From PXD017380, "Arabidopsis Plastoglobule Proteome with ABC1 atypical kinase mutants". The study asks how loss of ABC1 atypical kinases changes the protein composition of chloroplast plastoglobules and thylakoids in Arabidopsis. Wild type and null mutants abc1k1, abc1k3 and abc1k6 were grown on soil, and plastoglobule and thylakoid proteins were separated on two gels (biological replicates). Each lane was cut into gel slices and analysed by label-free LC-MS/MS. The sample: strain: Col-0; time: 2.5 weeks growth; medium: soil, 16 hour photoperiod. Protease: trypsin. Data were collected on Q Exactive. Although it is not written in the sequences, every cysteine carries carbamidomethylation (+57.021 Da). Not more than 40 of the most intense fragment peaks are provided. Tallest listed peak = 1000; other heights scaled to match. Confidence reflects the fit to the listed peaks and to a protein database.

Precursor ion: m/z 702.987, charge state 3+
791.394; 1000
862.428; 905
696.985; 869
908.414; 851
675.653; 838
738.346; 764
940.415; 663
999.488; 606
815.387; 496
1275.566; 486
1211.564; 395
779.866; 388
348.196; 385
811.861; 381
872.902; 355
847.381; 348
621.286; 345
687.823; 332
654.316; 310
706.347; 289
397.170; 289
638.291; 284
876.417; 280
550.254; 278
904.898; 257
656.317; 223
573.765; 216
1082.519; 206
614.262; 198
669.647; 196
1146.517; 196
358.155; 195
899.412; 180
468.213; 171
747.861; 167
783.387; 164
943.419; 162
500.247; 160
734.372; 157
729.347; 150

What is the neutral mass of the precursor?
2105.939 Da, calculated as (m/z − 1.00728) × 3.

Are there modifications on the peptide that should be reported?
Yes, oxidation on M6 and oxidation on M10.

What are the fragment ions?
550.254 = y6 | 621.286 = y7 | 734.372 = y8 | 791.394 = y9 | 862.428 = y10 | 999.488 = y11 | 500.247 = y11²⁺ | 1146.517 = y12 | 573.765 = y12²⁺ | 1275.566 = y13 | 638.291 = y13²⁺ | 687.823 = y14²⁺ | 738.346 = y15²⁺ | 811.861 = y16²⁺ | 847.381 = y17²⁺ | 904.898 = y18²⁺ | 940.415 = y19²⁺ | 1082.519 = y12-CH4SO | 1211.564 = y13-CH4SO | 706.347 = y15-CH4SO²⁺ | 729.347 = y15-H2O²⁺ | 779.866 = y16-CH4SO²⁺ | 815.387 = y17-CH4SO²⁺ | 872.902 = y18-CH4SO²⁺ | 908.414 = y19-CH4SO²⁺ | 397.170 = b4-NH3 | 468.213 = b5-NH3 | 614.262 = b6-H2O | 943.419 = b9-H2O | 696.985 = precursor-H2O³⁺

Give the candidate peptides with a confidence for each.
QVADAM[Oxidation]TVEM[Oxidation]HAGLASDGGSK (confidence 99%)

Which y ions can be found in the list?
y6, y7, y8, y9, y10, y11, y12, y13, y14, y15, y16, y17, y18 and y19.

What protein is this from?
Hexokinase-1 (HXK1, Q42525), residues 57 to 77.

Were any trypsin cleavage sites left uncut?
No missed sites.

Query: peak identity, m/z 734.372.
m/z 734.372, ion y8, the last 8 residues (LASDGGSK), charge 1+.